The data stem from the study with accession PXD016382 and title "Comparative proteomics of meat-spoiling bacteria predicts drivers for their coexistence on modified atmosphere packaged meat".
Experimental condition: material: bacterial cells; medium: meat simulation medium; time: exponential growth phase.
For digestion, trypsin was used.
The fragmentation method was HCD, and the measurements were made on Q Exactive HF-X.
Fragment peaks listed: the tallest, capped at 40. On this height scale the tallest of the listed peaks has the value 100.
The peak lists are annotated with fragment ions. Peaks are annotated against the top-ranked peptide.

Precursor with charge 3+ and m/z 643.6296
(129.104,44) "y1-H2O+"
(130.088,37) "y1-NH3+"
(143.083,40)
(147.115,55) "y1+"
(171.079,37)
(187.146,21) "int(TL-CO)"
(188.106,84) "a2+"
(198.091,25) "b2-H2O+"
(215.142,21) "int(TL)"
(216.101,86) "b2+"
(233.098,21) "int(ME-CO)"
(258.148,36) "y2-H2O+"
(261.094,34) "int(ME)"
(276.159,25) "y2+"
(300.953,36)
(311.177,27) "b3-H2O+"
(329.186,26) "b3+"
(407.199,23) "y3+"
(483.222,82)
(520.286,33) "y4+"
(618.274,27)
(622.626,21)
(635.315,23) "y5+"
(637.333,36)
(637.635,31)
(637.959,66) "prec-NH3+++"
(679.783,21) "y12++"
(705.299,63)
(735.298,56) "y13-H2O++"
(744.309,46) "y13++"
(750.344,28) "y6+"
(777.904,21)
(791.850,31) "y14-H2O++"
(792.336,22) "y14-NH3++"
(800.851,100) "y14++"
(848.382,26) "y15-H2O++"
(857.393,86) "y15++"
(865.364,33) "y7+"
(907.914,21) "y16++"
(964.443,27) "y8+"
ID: NTLIEAVADVDDDLMEK + a calcium ion in place of two protons (+37.947 Da) (site open) [0.90]
Neutral mass: 1927.867 Da